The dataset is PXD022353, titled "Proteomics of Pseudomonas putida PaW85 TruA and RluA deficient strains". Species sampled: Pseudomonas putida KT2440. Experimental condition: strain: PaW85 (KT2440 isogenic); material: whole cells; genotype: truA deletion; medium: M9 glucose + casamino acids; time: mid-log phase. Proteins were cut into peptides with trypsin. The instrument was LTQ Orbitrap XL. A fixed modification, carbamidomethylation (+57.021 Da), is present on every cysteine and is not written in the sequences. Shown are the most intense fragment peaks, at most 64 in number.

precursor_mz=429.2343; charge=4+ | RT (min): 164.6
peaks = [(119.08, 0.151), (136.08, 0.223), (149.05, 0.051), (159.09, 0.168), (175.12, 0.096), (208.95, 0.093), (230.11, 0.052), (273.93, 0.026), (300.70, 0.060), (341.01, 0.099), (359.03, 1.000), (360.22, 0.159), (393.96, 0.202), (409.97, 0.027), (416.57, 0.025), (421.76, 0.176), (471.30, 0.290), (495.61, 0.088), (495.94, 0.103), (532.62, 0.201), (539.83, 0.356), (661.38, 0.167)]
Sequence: TQYGWHVLEVLGRR
Conf.: very strong, 99%
Theoretical neutral mass: 1712.9111 Da
Precursor error: -1.7 ppm
Intensity explained: 51%
Cleavages seen: 7 of 13
Species: Pseudomonas putida
Precursor neutral mass: 1712.908 Da
Order not shown by the fragments: T1-Q2, G4-W5, L8-E9, V10-R13
What each peak is:
m/z 175.12: y_1
m/z 300.70: y_5²⁺
m/z 421.76: y_7²⁺
m/z 471.30: y_8²⁺
m/z 539.83: y_9²⁺
m/z 360.22: y_9³⁺
m/z 661.38: y_11²⁺
m/z 495.61: y_12³⁺
m/z 230.11: b_2
m/z 136.08: immonium Y
m/z 159.09: immonium W
m/z 495.94: y_12³⁺ isotope